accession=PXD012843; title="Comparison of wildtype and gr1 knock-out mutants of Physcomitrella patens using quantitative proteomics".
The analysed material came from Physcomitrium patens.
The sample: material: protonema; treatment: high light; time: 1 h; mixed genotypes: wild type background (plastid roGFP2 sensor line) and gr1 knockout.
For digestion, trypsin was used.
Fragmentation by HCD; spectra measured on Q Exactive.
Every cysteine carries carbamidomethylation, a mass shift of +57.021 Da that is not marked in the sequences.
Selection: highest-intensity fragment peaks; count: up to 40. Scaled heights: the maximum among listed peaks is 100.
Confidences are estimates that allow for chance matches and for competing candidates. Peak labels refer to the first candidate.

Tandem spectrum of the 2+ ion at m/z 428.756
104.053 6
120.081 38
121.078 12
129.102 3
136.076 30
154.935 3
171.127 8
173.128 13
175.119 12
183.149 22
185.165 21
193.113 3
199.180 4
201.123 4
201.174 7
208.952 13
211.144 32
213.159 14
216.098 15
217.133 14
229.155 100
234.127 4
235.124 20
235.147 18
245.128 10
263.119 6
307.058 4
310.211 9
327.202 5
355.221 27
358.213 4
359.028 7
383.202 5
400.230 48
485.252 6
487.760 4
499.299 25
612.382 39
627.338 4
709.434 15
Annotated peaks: 175.119 [y1 +R] | 400.230 [y3 +PQ] | 499.299 [y4 +V] | 612.382 [y5 +L] | 709.434 [y6 +P] | 355.221 [y6++] | 245.128 [b2 +FP] | 358.213 [b3 +L] | 383.202 [y3-NH3] | 217.133 [a2] | 310.211 [internal-PLV] | 120.081 [immonium F]
First choice: FPLVPQR - 0.99
Theoretical neutral mass: 855.4967 Da; Intensity explained: 39%